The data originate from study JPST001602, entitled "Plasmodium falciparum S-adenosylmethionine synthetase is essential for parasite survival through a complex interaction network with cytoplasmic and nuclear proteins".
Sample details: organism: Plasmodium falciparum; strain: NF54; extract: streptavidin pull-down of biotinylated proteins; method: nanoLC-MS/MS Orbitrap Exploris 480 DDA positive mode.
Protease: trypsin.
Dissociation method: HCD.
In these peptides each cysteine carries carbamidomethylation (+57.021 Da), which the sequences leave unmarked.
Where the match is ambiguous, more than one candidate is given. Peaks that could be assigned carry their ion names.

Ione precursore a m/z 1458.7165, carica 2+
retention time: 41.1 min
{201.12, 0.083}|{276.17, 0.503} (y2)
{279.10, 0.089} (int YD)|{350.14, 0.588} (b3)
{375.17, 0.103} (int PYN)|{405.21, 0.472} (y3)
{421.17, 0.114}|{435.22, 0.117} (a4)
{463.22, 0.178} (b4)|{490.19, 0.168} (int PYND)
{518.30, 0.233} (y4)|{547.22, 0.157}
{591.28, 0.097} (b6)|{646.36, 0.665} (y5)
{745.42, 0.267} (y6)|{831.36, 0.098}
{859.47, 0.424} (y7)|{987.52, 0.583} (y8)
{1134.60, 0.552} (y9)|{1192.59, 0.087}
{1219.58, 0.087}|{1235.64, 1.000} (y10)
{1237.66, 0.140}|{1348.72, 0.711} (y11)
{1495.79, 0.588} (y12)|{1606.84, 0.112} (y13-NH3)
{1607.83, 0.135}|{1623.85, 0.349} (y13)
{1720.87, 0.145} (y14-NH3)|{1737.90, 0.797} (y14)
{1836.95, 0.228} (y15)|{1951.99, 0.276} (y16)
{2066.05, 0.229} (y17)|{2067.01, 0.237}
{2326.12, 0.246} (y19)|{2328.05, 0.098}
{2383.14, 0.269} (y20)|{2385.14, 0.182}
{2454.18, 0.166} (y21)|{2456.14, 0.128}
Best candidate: AYDIAGPYNDVNQFLTFQNVQIETR (secure, 99%)
Calculated mass: 2915.4090 Da
Share of listed intensity explained: 87%
Bond coverage: 20 of 24
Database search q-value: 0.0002
Precursor neutral mass: 2915.418 Da
Stretches of unproven order: A1-D3, P7-Y8, T24-R25